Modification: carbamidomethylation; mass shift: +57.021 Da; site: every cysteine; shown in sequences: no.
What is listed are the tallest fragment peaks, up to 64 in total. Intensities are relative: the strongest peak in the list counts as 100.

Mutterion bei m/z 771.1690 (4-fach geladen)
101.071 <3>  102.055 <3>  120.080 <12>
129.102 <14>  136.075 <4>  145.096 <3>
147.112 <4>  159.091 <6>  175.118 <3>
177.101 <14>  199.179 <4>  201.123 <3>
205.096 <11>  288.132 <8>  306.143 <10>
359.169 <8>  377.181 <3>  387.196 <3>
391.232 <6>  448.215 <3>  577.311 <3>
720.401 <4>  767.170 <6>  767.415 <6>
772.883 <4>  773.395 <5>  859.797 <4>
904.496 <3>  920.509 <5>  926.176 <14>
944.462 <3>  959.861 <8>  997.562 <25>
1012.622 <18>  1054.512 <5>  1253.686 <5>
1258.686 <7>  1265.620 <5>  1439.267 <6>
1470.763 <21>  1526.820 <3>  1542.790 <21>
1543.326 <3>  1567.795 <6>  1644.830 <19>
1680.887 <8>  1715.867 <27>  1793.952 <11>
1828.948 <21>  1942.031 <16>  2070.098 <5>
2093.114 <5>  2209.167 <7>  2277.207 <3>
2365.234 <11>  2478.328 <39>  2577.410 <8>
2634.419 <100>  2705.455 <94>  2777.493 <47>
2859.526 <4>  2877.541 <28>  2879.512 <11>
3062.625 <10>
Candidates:
  GFTAAGVLSAHKIIASSPDMDLPTVSALRR (prob. 0.99)
Molecular formula: C135H225N39O41S | Monoisotopic mass: 3080.6441 Da | Precursor error: +0.9 ppm | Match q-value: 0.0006 | From protein: Pyrroline-5-carboxylate reductase 2 (Pycr2, Q922Q4) | Location: 18-47 | Taxon: Mus musculus | Neutral mass: 3080.647 Da | Residues the ladder does not order: G1-F2, S9-H11, P18-D19, M20-D21, L22-R29
Fragment ions: F immonium = 120.080 | y1 = 175.118 | a2 = 177.101 | int. LS = 201.123 | b2 = 205.096 | b3-H2O = 288.132 | b3 = 306.143 | b4-H2O = 359.169 | b4 = 377.181 | b5 = 448.215 | y24³⁺ = 859.797 | y27³⁺ = 926.176 | y28³⁺ = 959.861 | y9 = 1012.622 | b13 = 1253.686 | y11 = 1258.686 | y28²⁺ = 1439.267 | y13 = 1470.763 | y15 = 1644.830 | y16 = 1715.867 | y17 = 1828.948 | y18 = 1942.031 | y19 = 2070.098 | y22 = 2365.234 | y23 = 2478.328 | y24 = 2577.410 | y25 = 2634.419 | y26 = 2705.455 | y28-H2O = 2859.526 | y28 = 2877.541

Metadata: The study's record names Homo sapiens and Mus musculus. The sample: method: HCD, Orbitrap MS/MS peak list (MaxQuant). The peptides result from digestion with trypsin. The peak lists were processed by MaxQuant, which moves fragments of known charge to their 1+ m/z.